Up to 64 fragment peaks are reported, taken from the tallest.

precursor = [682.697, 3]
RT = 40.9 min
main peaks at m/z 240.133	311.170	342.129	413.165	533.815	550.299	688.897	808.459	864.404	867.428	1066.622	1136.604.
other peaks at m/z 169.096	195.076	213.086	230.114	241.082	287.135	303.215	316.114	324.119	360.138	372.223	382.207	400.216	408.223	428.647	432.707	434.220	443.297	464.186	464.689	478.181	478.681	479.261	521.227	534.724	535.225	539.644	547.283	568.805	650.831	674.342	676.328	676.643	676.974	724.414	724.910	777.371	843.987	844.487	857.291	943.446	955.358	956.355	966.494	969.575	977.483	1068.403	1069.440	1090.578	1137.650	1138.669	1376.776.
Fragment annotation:
| m/z | ion |
|---|---|
| 443.30 | y4 |
| 969.58 | y9 |
| 1066.62 | y10 |
| 533.82 | y10 2+ |
| 1137.65 | y11 |
| 1376.78 | y14 |
| 688.90 | y14 2+ |
| 724.41 | y15 2+ |
| 808.46 | y17 2+ |
| 843.99 | y18 2+ |
| 360.14 | b3 |
| 241.08 | b2-H2O |
| 342.13 | b3-H2O |
| 413.17 | b4-H2O |
| 240.13 | int. APA |
| 311.17 | int. APAA |
| 408.22 | int. PAAPA |
| 479.26 | int. PAAPAA |
| 724.91 | y15 2+ isotope |
| 844.49 | y18 2+ isotope |
Sequences that fit:
1. (+42.01)-SETAPAAPAAAPPAEKTPAKK | good
Chemical formula: C90H148N24O30
Calculated mass: 2045.0793 Da
Share of listed intensity explained: 46%
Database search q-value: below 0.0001
From protein: H1.2 linker histone, cluster member (LOC100752904, G3HDU1)
Position in protein: 2-22
Measured neutral mass: 2045.069 Da
Residues whose order the peaks leave open: S1-T3, P5-A6, P8-A10, P13-T17, P18-K21
Probably mixed in: C(+57.02)GQEEHDVLLSTEEDRK (3+), giving y2 303.22, y4 547.28, y5 676.33, y6 777.37, y7 864.40, b8 955.36, y8 977.48

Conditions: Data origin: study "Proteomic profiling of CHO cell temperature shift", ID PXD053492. The specimen is from Cricetulus griseus. Recorded for this sample: strain: CHO-K1 (monoclonal antibody producing); material: cells; medium: SFM-II; treatment: temperature shift to 31 °C. The digestion used trypsin. Tandem mass spectra were obtained on Orbitrap Eclipse by means of HCD fragmentation.